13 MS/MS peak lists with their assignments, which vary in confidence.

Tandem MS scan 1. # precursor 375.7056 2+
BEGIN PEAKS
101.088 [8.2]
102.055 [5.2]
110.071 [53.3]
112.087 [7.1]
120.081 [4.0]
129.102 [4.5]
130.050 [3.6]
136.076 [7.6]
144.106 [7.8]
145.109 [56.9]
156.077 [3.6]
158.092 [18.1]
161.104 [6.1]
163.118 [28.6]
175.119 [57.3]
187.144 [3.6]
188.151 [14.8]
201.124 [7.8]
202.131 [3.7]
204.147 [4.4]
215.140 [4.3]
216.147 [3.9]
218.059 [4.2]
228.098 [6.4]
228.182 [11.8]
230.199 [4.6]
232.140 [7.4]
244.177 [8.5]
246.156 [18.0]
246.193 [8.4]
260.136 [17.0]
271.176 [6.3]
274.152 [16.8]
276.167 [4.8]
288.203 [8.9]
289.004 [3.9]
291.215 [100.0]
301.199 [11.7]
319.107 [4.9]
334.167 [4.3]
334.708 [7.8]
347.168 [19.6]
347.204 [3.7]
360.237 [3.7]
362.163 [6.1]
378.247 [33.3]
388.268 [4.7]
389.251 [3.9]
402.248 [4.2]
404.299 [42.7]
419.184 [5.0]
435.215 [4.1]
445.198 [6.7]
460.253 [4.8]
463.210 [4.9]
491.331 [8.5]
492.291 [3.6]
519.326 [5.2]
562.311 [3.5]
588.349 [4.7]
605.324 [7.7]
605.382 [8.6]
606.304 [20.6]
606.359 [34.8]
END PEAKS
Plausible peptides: none found

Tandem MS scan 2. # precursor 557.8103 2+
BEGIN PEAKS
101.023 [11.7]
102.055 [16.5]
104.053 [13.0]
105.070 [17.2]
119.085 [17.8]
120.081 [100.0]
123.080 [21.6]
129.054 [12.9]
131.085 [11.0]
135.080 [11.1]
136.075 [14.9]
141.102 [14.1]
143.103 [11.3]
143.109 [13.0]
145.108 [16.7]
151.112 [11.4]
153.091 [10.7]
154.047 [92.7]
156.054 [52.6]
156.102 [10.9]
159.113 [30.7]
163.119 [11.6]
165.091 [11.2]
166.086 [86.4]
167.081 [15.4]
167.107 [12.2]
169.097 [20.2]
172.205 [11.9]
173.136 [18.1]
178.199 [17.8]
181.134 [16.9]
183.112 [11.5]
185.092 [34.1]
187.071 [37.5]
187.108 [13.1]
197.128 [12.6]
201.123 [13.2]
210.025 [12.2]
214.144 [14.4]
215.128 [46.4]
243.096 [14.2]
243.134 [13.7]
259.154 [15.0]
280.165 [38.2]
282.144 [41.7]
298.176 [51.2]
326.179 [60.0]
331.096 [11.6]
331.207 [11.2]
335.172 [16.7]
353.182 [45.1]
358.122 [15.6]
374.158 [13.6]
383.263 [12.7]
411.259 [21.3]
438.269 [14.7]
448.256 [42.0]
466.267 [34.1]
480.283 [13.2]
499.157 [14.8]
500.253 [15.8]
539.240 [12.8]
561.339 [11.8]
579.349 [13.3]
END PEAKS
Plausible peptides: unassigned

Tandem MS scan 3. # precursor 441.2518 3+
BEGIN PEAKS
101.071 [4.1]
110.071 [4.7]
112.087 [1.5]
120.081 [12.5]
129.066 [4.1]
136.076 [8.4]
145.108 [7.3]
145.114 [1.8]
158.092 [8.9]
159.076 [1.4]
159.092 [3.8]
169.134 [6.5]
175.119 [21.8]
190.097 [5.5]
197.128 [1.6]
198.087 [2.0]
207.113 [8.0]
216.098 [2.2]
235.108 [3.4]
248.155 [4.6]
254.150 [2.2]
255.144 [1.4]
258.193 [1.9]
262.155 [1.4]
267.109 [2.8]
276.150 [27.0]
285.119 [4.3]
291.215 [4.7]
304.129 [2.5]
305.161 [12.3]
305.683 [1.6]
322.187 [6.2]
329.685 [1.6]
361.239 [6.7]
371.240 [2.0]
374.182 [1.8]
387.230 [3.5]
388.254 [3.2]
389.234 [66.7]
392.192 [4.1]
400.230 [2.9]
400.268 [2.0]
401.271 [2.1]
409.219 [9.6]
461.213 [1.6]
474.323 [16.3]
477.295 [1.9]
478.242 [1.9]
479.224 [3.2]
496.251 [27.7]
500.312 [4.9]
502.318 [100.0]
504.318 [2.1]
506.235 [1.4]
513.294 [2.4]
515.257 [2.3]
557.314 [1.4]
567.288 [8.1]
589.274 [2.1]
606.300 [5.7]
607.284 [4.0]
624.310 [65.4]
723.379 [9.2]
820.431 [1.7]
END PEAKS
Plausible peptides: unknown

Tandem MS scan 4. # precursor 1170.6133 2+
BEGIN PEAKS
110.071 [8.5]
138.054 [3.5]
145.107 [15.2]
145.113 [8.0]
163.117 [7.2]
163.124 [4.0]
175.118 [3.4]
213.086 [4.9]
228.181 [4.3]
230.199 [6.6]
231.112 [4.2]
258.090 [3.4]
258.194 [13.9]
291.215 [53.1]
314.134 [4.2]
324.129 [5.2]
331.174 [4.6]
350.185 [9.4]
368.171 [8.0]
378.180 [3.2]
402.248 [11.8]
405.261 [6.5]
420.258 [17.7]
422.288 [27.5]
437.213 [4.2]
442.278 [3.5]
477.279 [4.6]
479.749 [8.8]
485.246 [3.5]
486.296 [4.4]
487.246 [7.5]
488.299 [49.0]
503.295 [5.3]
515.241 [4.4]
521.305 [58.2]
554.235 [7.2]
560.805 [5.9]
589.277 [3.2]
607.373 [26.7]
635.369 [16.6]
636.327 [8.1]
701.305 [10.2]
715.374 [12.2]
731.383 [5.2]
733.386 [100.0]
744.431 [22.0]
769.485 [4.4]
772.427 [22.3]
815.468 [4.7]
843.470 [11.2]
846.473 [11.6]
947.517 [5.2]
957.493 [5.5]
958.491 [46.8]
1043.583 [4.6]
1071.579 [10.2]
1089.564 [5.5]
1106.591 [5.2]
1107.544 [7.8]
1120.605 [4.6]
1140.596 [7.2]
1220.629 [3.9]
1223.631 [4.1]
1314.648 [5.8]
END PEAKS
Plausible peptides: no reliable match

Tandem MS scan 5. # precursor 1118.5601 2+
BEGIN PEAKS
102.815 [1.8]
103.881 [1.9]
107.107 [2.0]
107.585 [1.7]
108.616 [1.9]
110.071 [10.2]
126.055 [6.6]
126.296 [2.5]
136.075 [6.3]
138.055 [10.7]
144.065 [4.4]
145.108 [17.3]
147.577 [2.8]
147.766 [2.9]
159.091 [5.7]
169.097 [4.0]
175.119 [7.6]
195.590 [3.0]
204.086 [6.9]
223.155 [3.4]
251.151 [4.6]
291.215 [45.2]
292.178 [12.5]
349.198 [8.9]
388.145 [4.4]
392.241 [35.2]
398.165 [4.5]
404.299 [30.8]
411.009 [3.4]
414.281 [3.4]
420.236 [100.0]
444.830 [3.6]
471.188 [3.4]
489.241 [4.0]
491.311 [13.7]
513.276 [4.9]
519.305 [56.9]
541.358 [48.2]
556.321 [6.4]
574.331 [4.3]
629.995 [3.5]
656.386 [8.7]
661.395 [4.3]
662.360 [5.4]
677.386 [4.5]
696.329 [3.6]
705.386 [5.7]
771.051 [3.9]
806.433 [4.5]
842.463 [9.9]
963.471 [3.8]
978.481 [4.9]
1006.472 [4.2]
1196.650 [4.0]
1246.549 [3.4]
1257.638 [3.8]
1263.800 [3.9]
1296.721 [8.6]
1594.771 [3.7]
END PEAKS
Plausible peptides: no peptide assigned

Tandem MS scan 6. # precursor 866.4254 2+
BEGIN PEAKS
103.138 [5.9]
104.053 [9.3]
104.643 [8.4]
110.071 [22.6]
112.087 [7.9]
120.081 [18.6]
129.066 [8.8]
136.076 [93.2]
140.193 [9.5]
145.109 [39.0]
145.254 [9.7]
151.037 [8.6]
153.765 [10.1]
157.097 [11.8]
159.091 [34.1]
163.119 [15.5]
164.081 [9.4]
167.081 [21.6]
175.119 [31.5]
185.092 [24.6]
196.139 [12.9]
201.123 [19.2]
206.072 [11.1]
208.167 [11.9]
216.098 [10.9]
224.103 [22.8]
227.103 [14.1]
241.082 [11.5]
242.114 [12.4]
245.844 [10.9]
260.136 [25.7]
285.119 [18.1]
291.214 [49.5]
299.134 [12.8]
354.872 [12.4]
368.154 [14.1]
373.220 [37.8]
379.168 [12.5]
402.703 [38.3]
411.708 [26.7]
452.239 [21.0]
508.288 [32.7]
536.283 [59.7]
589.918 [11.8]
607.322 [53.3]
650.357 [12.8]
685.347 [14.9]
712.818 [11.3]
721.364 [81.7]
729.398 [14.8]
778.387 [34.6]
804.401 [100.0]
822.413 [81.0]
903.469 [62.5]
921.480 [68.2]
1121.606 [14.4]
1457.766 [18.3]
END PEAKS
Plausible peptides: unidentified

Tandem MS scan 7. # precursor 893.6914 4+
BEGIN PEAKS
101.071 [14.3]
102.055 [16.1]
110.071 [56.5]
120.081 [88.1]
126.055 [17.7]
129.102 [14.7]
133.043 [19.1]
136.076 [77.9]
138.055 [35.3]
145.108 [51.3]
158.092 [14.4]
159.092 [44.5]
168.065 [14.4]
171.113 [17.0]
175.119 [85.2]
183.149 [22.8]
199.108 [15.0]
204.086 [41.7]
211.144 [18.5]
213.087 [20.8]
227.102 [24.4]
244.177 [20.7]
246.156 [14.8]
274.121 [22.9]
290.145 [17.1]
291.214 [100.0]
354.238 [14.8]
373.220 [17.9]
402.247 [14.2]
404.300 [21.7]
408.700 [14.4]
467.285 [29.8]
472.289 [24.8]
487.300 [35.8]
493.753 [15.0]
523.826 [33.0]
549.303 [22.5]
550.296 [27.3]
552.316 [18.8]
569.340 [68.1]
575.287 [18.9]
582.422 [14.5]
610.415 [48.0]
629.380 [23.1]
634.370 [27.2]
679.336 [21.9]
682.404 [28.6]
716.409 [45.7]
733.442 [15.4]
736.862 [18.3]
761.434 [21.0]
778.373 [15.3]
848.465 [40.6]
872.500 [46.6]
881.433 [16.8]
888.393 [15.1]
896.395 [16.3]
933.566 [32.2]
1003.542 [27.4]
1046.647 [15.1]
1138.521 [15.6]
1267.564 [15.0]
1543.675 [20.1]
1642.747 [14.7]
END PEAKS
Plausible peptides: unidentified

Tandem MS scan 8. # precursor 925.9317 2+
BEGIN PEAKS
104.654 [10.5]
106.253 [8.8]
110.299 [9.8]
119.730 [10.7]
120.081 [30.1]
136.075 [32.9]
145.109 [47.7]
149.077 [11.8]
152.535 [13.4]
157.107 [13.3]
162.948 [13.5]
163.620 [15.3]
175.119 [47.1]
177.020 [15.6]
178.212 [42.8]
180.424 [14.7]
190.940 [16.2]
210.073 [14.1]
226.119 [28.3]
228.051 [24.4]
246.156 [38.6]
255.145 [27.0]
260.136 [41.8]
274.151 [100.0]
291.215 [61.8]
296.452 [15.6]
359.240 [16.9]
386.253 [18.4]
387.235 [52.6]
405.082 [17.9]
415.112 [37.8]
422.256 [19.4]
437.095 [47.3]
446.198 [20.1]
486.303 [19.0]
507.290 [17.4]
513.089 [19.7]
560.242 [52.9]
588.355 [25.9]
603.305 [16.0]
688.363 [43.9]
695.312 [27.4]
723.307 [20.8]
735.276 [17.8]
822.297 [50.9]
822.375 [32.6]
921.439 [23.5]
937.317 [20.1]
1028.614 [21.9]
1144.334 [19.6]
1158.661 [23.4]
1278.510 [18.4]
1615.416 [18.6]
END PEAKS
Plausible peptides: unidentified

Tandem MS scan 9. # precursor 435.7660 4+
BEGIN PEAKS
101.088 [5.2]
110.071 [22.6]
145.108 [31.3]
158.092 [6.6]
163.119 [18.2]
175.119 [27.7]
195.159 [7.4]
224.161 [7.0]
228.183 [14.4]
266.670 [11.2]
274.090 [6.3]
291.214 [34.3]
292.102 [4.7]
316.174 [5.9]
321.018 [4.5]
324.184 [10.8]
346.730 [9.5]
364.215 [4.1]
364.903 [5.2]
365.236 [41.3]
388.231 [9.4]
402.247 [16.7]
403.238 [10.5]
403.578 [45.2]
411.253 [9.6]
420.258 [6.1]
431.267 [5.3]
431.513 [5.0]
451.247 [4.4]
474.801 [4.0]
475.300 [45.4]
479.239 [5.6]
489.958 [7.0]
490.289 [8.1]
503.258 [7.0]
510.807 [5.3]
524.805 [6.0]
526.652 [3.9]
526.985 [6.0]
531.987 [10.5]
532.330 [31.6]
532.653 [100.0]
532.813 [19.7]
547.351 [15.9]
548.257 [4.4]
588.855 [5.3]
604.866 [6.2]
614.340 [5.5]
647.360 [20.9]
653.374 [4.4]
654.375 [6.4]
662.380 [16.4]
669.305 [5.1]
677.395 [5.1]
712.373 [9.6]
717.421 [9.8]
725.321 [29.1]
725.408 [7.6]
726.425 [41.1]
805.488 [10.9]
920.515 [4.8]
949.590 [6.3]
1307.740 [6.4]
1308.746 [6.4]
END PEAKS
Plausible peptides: none found

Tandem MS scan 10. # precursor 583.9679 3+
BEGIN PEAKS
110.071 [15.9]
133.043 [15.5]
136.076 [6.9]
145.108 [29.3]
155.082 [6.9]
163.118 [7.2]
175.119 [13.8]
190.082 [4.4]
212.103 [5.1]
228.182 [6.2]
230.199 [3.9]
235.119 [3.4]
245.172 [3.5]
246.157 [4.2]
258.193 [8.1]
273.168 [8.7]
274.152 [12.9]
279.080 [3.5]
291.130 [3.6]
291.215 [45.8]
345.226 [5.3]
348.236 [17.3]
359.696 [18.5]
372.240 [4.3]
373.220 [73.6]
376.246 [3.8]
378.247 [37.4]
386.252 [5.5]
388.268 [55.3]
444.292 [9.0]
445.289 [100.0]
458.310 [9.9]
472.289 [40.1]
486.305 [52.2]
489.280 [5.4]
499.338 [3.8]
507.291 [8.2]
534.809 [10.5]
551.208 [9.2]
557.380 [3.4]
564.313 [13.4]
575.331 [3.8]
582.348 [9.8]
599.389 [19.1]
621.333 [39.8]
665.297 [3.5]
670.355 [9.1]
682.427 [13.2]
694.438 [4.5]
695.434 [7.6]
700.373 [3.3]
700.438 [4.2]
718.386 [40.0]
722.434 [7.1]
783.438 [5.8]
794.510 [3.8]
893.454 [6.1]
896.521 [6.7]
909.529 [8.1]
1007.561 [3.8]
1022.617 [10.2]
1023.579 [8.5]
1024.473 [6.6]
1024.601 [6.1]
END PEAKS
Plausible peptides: unassigned

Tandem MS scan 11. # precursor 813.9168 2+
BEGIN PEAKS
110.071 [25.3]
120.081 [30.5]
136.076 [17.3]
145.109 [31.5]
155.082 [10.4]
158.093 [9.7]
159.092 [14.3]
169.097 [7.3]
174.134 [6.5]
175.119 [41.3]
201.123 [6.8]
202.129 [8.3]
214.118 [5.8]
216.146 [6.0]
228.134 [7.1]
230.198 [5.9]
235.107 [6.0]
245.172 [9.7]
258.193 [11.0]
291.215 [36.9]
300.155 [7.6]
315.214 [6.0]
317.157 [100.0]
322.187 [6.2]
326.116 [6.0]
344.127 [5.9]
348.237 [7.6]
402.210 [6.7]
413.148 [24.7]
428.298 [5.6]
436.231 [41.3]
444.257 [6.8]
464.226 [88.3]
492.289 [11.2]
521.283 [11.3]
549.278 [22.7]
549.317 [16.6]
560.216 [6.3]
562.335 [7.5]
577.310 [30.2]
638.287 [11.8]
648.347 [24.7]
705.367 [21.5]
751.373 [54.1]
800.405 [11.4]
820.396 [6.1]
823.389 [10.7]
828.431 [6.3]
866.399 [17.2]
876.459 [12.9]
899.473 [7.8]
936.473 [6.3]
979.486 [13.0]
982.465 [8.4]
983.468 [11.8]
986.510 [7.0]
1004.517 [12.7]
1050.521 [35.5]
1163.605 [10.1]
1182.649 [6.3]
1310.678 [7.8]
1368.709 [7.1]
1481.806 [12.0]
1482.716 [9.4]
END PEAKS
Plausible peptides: unknown

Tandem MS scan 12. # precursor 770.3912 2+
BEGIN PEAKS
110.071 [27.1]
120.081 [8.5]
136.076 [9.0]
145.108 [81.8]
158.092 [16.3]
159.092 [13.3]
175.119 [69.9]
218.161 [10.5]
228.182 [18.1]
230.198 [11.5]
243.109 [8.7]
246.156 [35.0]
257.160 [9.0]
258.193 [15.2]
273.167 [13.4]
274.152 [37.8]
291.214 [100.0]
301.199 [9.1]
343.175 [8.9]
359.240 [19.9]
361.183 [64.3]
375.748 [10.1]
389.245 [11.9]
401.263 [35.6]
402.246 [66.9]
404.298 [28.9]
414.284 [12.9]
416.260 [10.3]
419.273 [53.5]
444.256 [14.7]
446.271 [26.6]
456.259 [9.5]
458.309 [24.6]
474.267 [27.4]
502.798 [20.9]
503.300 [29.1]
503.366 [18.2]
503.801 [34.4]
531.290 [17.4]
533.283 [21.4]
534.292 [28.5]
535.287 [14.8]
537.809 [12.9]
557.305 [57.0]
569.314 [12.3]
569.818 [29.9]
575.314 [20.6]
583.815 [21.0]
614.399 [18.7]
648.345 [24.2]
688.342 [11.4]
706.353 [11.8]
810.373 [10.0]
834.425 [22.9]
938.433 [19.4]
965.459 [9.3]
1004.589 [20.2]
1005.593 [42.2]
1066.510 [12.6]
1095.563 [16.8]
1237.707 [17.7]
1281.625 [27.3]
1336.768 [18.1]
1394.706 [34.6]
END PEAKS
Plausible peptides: {"[+144.1021]-ESLTMWNNQK[+144.1021] with an M+1 precursor": "leaning, 80%", "another sequence or form": "doubtful, 20%"}
Explained peaks:
291.214 → y1
145.108 → tag ion
402.246 → y2-NH3
361.183 → b2
557.305 → b4-H2O
419.273 → y2
274.152 → b1
401.263 → y2-H2O
246.156 → a1
474.267 → b3
446.271 → a3
575.314 → b4
159.092 → imm. W
706.353 → b5
688.342 → b5-H2O
456.259 → b3-H2O
343.175 → b2-H2O

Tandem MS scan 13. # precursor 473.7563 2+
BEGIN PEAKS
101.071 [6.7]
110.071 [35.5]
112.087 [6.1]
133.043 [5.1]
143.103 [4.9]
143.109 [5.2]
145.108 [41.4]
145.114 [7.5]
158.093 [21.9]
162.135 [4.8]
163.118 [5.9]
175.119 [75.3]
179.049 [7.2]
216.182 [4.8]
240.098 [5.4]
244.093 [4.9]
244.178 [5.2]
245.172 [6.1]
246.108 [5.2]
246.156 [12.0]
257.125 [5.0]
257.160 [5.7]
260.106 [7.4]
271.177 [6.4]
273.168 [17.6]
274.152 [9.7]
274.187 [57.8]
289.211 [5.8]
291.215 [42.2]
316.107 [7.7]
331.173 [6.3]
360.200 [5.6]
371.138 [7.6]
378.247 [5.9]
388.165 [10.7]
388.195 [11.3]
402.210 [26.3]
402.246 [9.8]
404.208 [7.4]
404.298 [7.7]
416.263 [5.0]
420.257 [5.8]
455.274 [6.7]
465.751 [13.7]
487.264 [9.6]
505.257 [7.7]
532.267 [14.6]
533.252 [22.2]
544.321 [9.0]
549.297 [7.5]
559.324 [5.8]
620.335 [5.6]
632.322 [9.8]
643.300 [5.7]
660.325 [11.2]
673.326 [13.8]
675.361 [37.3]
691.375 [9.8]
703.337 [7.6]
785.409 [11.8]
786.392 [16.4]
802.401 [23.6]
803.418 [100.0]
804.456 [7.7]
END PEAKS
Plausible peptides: {"[+144.1021]-VNEADVR": "tentative, 55%", "another sequence or form": "tentative, 45%"}
Explained peaks:
175.119 → y1
274.187 → y2
145.108 → tag ion
158.093 → y1-NH3
673.326 → b5
487.264 → b3
703.337 → y6
112.087 → imm. R-NH3
257.160 → y2-NH3
244.178 → b1
216.182 → a1

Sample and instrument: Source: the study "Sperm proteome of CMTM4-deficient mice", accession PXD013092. Sample from Mus musculus. Experimental condition: material: sperm; itraq mix: Cmtm4 knockout and wild type. Digested with trypsin. For these measurements the instrument was Q Exactive.